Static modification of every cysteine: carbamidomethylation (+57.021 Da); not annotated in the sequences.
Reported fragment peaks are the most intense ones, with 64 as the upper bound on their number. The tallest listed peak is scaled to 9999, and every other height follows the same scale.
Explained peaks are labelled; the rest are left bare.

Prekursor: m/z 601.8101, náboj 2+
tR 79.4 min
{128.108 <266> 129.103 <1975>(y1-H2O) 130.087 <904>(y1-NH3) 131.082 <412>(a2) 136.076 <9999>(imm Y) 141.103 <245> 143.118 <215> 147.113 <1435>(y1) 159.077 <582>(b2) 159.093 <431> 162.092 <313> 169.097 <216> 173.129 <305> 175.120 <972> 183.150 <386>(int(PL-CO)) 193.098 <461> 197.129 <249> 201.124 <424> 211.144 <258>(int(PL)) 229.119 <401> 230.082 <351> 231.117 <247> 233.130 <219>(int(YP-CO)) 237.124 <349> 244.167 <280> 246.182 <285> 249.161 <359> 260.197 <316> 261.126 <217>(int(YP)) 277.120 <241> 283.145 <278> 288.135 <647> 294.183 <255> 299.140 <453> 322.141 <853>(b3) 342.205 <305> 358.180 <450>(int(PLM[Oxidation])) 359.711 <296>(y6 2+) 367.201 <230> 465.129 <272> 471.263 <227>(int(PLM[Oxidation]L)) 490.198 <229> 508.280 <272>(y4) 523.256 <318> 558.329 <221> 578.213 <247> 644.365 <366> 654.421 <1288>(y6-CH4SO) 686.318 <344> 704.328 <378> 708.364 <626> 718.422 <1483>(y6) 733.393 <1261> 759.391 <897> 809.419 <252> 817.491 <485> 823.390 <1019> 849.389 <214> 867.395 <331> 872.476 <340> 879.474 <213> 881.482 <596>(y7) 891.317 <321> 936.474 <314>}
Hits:
1) TGYYPLM[Oxidation]LTK	98%
Modified residues: oxidation on M7
Chemical formula: C56H87N11O16S
Calculated monoisotopic mass: 1201.6053 Da
Error: +0.3 ppm
Matched intensity: 55%
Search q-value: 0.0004

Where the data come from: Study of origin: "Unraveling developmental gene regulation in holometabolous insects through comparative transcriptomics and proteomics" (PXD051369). Organism of origin: Bombyx mori. The sample: material: whole animal; time: pupa, day 3 post-pupation; stage: pupa. The proteins underwent trypsin digestion. Spectra were acquired by HCD fragmentation; the instrument was Orbitrap Exploris 480.